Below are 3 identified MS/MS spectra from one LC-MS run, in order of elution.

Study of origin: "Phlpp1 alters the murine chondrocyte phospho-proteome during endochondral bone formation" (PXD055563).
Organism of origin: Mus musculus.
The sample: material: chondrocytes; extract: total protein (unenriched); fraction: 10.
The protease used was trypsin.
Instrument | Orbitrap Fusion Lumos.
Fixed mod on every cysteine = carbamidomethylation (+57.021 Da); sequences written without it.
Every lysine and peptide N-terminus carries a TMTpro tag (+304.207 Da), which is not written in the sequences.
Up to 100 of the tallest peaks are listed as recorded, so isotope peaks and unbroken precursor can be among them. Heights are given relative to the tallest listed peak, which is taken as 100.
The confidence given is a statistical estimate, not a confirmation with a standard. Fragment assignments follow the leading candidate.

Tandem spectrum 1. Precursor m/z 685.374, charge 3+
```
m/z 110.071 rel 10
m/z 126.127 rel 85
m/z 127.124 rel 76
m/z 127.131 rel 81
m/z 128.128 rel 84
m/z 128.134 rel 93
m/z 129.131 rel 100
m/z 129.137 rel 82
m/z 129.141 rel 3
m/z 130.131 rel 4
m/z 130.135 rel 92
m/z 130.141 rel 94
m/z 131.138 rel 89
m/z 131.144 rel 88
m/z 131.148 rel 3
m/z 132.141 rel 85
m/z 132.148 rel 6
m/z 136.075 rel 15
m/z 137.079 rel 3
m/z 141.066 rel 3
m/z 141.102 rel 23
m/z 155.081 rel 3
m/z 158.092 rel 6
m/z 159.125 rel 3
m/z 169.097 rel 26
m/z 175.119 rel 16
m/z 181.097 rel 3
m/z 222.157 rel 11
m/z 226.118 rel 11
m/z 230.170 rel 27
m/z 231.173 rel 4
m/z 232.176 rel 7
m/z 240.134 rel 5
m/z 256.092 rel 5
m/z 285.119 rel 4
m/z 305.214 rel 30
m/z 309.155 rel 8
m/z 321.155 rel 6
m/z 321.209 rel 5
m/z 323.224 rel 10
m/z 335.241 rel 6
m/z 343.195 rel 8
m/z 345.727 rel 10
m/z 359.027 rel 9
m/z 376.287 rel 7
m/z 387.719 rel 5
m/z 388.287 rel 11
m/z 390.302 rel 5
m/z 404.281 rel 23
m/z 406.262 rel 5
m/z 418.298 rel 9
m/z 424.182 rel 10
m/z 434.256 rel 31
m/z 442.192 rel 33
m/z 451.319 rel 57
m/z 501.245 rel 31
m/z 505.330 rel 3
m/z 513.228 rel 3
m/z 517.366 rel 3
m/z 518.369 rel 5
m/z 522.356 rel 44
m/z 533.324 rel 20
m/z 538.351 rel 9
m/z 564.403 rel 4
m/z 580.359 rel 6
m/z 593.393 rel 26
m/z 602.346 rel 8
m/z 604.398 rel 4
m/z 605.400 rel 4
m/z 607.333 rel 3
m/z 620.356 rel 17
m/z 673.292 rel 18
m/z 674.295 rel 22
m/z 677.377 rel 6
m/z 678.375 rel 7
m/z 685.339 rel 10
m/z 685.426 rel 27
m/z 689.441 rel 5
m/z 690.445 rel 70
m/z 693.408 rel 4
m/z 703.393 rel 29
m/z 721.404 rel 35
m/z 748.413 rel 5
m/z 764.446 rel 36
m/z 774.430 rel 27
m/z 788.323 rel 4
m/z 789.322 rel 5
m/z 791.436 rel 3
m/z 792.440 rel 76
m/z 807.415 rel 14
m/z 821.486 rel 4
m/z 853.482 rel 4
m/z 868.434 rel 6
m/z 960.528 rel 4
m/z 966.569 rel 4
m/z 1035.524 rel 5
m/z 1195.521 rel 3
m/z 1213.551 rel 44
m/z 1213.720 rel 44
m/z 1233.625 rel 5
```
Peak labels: 451.319 -> y(1) +K, 522.356 -> y(2) +A, 593.393 -> y(3) +A, 690.445 -> y(4) +P, 345.727 -> y(4)²⁺, 821.486 -> y(5) +M, 434.256 -> b(1) +E, 533.324 -> b(2) +V, 620.356 -> b(3) +S, 721.404 -> b(4) +T, 792.440 -> b(5) +A, 960.528 -> b(7) +PA, 1233.625 -> b(10) +GTD, 602.346 -> b(3)-H2O, 703.393 -> b(4)-H2O, 774.430 -> b(5)-H2O, 406.262 -> a(1), 505.330 -> a(2), 693.408 -> a(4), 764.446 -> a(5), 226.118 -> internal PAG, 240.134 -> internal APA, 442.192 -> internal PAGTD, 305.214 -> intact tag, 126.127 -> reporter ion, 127.124 -> reporter ion, 127.131 -> reporter ion, 128.128 -> reporter ion, 128.134 -> reporter ion, 129.131 -> reporter ion, 129.137 -> reporter ion, 129.141 -> reporter ion, 130.131 -> reporter ion, 130.135 -> reporter ion, 130.141 -> reporter ion, 131.138 -> reporter ion, 131.144 -> reporter ion, 131.148 -> reporter ion, 132.141 -> reporter ion, 132.148 -> reporter ion
Peptide: EVSTAPAGTDMPAAK
Reliability: secure
Chemical formula: C76[13C]14H150N18[15N]4O29S

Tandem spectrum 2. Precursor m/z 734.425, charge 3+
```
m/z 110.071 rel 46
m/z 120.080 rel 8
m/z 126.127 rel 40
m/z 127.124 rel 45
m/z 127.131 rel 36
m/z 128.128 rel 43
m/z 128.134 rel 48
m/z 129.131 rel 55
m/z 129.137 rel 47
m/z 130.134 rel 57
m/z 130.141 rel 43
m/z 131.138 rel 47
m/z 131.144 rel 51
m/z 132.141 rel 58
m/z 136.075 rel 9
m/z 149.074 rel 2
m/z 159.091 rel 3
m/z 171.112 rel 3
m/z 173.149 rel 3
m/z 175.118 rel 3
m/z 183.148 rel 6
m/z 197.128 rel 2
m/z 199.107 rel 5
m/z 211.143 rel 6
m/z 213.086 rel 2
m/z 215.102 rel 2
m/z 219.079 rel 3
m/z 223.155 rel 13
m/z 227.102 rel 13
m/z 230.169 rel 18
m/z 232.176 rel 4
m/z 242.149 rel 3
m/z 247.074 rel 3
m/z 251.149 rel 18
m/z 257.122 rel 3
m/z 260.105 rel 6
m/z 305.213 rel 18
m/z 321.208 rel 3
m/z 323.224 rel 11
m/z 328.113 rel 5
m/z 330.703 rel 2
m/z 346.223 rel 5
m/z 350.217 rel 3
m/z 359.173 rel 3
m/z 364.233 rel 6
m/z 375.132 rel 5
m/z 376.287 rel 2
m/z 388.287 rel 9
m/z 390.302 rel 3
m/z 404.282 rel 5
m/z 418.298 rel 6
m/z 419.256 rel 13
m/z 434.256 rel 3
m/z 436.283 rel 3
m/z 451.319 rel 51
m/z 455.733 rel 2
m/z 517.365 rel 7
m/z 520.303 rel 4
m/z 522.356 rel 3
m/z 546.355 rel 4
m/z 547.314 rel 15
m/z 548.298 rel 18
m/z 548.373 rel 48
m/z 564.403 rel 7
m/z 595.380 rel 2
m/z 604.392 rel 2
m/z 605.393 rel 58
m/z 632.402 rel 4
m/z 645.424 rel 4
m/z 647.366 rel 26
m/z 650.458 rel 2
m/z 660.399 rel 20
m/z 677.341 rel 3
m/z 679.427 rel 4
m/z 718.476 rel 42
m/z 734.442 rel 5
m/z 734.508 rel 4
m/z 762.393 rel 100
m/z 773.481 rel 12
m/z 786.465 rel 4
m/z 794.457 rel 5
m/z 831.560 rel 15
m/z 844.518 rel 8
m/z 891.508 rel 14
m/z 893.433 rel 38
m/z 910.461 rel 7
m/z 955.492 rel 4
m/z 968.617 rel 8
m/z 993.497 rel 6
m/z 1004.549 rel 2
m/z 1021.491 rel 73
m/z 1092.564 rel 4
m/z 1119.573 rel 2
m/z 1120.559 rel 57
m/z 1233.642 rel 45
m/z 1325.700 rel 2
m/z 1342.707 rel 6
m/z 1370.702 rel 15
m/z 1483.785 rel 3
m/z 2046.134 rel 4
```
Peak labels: 451.319 -> y(1) +K, 548.373 -> y(2) +P, 605.393 -> y(3) +G, 718.476 -> y(4) +L, 831.560 -> y(5) +L, 968.617 -> y(6) +H, 419.256 -> b(1) +N, 548.298 -> b(2) +E, 647.366 -> b(3) +V, 762.393 -> b(4) +D, 893.433 -> b(5) +M, 1021.491 -> b(6) +Q, 1120.559 -> b(7) +V, 1233.642 -> b(8) +L, 1370.702 -> b(9) +H, 1483.785 -> b(10) +L, 677.341 -> b(9)-NH3²⁺, 520.303 -> a(2), 993.497 -> a(6), 1092.564 -> a(7), 1342.707 -> a(9), 171.112 -> internal LG, 215.102 -> internal VD, 219.079 -> internal DM-CO, 223.155 -> internal LH-CO, 247.074 -> internal DM, 251.149 -> internal LH, 260.105 -> internal MQ, 350.217 -> internal VLH, 359.173 -> internal MQV, 364.233 -> internal LHL, 375.132 -> internal DMQ, 110.071 -> immonium H, 305.213 -> intact tag, 126.127 -> reporter ion, 127.124 -> reporter ion, 127.131 -> reporter ion, 128.128 -> reporter ion, 128.134 -> reporter ion, 129.131 -> reporter ion, 129.137 -> reporter ion, 130.134 -> reporter ion, 130.141 -> reporter ion, 131.138 -> reporter ion, 131.144 -> reporter ion, 132.141 -> reporter ion
Peptide: NEVDMQVLHLLGPK
Reliability: secure
Chemical formula: C86[13C]14H167N21[15N]4O27S

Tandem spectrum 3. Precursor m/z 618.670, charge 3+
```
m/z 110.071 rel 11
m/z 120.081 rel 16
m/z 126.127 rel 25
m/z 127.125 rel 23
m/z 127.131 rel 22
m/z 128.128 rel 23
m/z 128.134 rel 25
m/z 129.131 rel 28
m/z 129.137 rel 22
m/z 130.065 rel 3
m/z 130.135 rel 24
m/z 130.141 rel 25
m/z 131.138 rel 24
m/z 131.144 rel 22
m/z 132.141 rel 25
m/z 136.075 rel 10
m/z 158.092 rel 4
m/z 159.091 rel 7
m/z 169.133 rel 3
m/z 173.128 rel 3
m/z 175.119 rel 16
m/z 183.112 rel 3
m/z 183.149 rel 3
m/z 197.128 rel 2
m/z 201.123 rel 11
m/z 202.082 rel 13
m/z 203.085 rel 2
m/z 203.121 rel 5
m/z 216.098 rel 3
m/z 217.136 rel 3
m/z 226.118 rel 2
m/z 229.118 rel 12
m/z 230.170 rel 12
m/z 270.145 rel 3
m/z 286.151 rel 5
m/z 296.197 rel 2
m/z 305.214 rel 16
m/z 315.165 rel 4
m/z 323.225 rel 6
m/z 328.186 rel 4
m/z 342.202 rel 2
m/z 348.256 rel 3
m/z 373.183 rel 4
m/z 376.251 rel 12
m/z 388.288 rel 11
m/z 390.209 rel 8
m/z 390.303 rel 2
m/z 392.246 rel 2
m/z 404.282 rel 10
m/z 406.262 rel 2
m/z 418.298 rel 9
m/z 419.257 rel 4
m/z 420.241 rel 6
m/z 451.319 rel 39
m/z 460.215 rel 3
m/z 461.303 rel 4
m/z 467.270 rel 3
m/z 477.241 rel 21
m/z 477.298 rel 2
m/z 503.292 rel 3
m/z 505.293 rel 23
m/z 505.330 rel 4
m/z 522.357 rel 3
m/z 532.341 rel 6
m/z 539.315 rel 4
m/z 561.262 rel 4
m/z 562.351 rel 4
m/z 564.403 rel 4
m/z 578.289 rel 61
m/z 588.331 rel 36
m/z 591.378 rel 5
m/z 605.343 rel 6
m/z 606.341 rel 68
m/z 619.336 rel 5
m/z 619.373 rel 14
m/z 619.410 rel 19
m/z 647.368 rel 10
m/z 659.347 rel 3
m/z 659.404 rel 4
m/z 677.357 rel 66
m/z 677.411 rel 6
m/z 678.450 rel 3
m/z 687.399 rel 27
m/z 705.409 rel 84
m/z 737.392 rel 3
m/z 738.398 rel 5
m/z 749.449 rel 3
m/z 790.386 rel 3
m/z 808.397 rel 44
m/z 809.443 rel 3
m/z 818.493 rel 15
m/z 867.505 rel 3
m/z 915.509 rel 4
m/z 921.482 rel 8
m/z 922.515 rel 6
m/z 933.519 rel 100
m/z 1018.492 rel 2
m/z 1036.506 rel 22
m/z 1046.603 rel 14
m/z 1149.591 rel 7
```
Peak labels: 175.119 -> y(1) +R, 390.209 -> y(3) +SQ, 477.241 -> y(4) +S, 578.289 -> y(5) +T, 677.357 -> y(6) +V, 808.397 -> y(7) +M, 921.482 -> y(8) +L, 1036.506 -> y(9) +D, 1149.591 -> y(10) +L, 376.251 -> b(1) +A, 505.293 -> b(2) +E, 606.341 -> b(3) +T, 705.409 -> b(4) +V, 818.493 -> b(5) +L, 933.519 -> b(6) +D, 1046.603 -> b(7) +L, 158.092 -> y(1)-NH3, 286.151 -> y(2)-NH3, 373.183 -> y(3)-NH3, 460.215 -> y(4)-NH3, 561.262 -> y(5)-NH3, 659.347 -> y(6)-H2O, 790.386 -> y(7)-H2O, 1018.492 -> y(9)-H2O, 588.331 -> b(3)-H2O, 687.399 -> b(4)-H2O, 915.509 -> b(6)-H2O, 348.256 -> a(1), 477.298 -> a(2), 677.411 -> a(4), 173.128 -> internal TV-CO, 183.112 -> internal TV-H2O, 201.123 -> internal TV, 216.098 -> internal SQ, 229.118 -> internal LD, 328.186 -> internal VLD, 342.202 -> internal LDL, 305.214 -> intact tag, 126.127 -> reporter ion, 127.125 -> reporter ion, 127.131 -> reporter ion, 128.128 -> reporter ion, 128.134 -> reporter ion, 129.131 -> reporter ion, 129.137 -> reporter ion, 130.135 -> reporter ion, 130.141 -> reporter ion, 131.138 -> reporter ion, 131.144 -> reporter ion, 132.141 -> reporter ion
Peptide: AETVLDLMVTSSQR
Reliability: secure
Chemical formula: C72[13C]7H137N19[15N]2O27S